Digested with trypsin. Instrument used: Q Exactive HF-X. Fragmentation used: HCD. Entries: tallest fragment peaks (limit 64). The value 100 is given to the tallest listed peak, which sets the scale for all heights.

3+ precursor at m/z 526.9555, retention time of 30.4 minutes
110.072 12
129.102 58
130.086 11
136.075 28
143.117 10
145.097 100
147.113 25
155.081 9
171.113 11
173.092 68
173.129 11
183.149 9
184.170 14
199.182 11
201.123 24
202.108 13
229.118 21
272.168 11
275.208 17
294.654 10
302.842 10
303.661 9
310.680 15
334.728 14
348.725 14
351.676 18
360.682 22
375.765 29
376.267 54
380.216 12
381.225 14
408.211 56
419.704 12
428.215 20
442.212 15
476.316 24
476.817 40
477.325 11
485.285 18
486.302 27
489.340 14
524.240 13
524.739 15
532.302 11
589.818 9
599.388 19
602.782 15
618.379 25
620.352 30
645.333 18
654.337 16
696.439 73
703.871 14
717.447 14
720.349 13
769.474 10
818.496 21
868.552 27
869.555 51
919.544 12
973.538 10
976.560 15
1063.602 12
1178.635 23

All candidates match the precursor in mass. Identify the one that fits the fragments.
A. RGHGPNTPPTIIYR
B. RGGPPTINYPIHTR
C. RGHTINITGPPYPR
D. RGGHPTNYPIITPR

D

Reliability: 99%
Peak annotations: 110.072 (imm. H); 136.075 (imm. Y); 272.168 (y2+); 294.654 (b6-H2O++); 303.661 (b6++); 348.725 (y6++); 351.676 (b7-H2O++); 360.682 (b7++); 380.216 (a4+); 408.211 (b4+); 442.212 (b8++); 486.302 (y4+); 599.388 (y5+); 645.333 (b12-H2O++); 654.337 (b12++); 696.439 (y6+); 720.349 (b7+); 973.538 (y8+)